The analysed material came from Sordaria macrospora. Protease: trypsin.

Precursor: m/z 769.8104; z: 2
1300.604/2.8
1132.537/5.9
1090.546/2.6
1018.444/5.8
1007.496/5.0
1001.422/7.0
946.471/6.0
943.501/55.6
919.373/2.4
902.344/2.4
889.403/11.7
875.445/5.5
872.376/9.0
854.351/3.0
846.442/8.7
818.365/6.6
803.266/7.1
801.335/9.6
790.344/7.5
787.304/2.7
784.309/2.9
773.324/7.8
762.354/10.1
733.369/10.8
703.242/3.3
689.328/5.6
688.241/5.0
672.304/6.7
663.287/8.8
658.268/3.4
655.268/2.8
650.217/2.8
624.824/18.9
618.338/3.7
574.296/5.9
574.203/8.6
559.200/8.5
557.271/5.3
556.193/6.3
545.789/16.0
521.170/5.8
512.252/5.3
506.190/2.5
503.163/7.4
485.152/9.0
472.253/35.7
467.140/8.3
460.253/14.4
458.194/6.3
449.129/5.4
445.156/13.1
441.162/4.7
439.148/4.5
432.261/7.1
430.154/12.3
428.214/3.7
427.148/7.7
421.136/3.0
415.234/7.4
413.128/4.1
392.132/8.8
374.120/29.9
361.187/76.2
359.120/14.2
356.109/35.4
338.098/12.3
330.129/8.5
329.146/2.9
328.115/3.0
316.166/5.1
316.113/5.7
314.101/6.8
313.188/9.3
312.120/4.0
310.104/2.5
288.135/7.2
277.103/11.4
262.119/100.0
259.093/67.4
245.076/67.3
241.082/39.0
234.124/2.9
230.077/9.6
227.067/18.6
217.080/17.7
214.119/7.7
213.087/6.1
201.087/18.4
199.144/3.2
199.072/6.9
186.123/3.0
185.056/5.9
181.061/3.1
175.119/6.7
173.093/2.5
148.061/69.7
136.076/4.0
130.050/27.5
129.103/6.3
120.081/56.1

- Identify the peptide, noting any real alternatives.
  FNVVNDEAEEDEE (confident)

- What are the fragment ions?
  y1 +E 148.061, y2 +E 277.103, y3 +D 392.132, y4 +E 521.170, y5 +E 650.217, b2 +FN 262.119, b3 +V 361.187, b4 +V 460.253, b5 +N 574.296, b6 +D 689.328, b7 +E 818.365, b8 +A 889.403, b9 +E 1018.444, y1-H2O 130.050, y2-H2O 259.093, y3-H2O 374.120, y4-H2O 503.163, y6-H2O 703.242, b5-NH3 557.271, b6-NH3 672.304, b7-NH3 801.335, b8-NH3 872.376, b9-NH3 1001.422, a2 234.124, a4 432.261, int(EA-CO) 173.093, int(NV-CO) 186.123, int(VV) 199.144, int(EA) 201.087, int(NV) 214.119, int(DE-CO) 217.080, int(DE-H2O) 227.067, int(ND) 230.077, int(DE) 245.076, int(EAE-H2O) 312.120, int(NVV) 313.188, int(DEA) 316.113, int(VND) 329.146, int(EAE) 330.129, int(NDE) 359.120, int(VVND) 428.214, int(NDEA) 430.154, int(DEAE) 445.156, Imm-F 120.081